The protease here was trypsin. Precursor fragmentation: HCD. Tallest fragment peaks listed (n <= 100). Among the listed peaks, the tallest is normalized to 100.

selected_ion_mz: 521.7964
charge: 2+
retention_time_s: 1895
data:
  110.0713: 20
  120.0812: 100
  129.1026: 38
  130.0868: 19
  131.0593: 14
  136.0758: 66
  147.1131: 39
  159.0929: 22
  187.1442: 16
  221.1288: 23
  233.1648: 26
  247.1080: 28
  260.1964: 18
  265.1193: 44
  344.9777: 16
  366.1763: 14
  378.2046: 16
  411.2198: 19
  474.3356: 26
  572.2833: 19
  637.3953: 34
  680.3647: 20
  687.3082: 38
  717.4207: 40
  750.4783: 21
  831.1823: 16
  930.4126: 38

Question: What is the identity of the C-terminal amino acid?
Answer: K = lysine.

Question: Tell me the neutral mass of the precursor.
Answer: Taking the proton mass 1.00728 off the m/z and then multiplying by 2 gives 1041.578 Da.

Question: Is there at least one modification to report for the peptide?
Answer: Modifications to report: none.

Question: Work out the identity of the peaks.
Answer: 147.1131: y(1) +K, 260.1964: y(2) +L, 474.3356: y(4) +TI, 637.3953: y(5) +Y, 750.4783: y(6) +I, 129.1026: y(1)-H2O, 130.0868: y(1)-NH3, 265.1193: a(2), 378.2046: a(3), 136.0758: immonium Y

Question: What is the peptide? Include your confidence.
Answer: EYIYTILK
Confidence in the match: secure
Not ruled out: none found

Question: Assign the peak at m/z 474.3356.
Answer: m/z 474.3356 = y(4); the last 4 residues (TILK), charge 1+.

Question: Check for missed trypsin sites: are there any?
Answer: There are none.

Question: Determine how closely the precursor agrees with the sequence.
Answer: The calculated m/z is 521.7946, so the error is +3.4 ppm.

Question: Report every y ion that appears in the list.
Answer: y1, y2, y4, y5 and y6.